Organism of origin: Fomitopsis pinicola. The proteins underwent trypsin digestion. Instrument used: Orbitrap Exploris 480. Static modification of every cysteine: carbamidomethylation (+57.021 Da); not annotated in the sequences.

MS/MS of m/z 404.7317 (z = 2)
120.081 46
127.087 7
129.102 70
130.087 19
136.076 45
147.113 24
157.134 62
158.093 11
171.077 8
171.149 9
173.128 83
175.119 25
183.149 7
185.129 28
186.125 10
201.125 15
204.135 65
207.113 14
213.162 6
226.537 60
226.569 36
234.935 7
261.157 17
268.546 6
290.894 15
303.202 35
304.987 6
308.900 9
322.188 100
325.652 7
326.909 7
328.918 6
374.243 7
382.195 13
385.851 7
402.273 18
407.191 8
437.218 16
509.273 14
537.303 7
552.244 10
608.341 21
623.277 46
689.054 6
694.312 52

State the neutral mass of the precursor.
807.449 Da, which is the difference m/z − 1.00728 multiplied by 2.

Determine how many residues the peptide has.
Number of residues: 8.

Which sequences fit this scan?
- SLAYIGGK [99%]

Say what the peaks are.
129.102 y1-H2O, 130.087 y1-NH3, 136.076 immonium Y, 147.113 y1, 173.128 a2, 186.125 y2-H2O, 201.125 b2, 204.135 y2, 261.157 y3, 374.243 y4, 537.303 y5, 608.341 y6

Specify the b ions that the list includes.
b2.